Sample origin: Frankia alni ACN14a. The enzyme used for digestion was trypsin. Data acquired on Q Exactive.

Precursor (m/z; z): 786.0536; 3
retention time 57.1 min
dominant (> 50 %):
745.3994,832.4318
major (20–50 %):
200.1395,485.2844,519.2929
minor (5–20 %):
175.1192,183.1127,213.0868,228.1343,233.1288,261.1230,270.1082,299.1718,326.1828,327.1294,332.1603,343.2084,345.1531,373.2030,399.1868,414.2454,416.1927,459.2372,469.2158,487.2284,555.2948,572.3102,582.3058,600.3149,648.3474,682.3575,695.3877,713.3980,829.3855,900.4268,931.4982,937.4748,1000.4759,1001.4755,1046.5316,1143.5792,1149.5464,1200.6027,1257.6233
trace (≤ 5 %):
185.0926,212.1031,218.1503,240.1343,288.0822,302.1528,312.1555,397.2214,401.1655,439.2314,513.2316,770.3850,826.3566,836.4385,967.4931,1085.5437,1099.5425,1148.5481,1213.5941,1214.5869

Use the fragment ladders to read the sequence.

With m/z 786.0536 and charge 3+, the precursor has a neutral mass of 2355.139 Da.

y ladder, starting at 19.018 for water plus a proton, read from the C-terminus:
y1 175.1192: +156.1014 = R
y3 343.2084: +168.0892 = possibly A + P (order not shown)
y4 414.2454: +71.0370 = A
y5 485.2844: +71.0390 = A
y6 648.3474: +163.0630 = Y
y7 745.3994: +97.0520 = P
y8 832.4318: +87.0324 = S
y9 931.4982: +99.0664 = V
y10 1046.5316: +115.0334 = D
y11 1143.5792: +97.0476 = P
y12 1200.6027: +57.0235 = G
y13 1257.6233: +57.0206 = G
From the last y ion up to MH+: 1098.52 = a gap, left open

b ions, from the N-terminus, starting at a proton (1.007):
b 345.1531: +344.1458 = a gap, left open
b 416.1927: +71.0396 = A
b 487.2284: +71.0357 = A
b 600.3149: +113.0865 = L/I
b 713.3980: +113.0831 = L/I
b 1000.4759: +287.0779 = a gap, left open
b 1099.5425: +99.0666 = V
b 1213.5941: +114.0516 = maybe N, or G + G

Sequence with mass gaps: [gap 344.1458]AALL[gap 287.0779]VGGPDVSPYAA[gap 168.0892]R. L = Leu or Ile.

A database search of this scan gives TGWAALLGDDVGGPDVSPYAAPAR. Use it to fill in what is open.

Gap 344.1458 -> TGW (344.148)
Gap 287.0779 -> GDD (287.075)
Gap 168.0892 -> PA (168.090)
The peptide's calculated mass is 2355.150 Da.

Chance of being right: 0.99
Peak identities:
175.12	y1
185.09	int(SP)
212.10	int(GGP)
213.09	int(PD)
233.13	int(PY-CO)
240.13	int(AAP)
261.12	int(PY)
270.11	int(GPD)
288.08	int(GDD)
312.16	int(PDV)
326.18	y3-NH3
327.13	int(GGPD)
332.16	int(PYA)
343.21	y3
345.15	b3
373.20	y7^2
397.22	y4-NH3
399.19	int(PDVS)
401.17	int(LGDD)
414.25	y4
416.19	b4
459.24	a5
469.22	b5-H2O
485.28	y5
487.23	b5
582.31	b6-H2O
600.31	b6
648.35	y6
695.39	b7-H2O
713.40	b7
745.40	y7
832.43	y8
931.50	y9
1000.48	b10
1046.53	y10
1099.54	b11
1143.58	y11
1200.60	y12
1213.59	b13
1214.59	b13 13C
1257.62	y13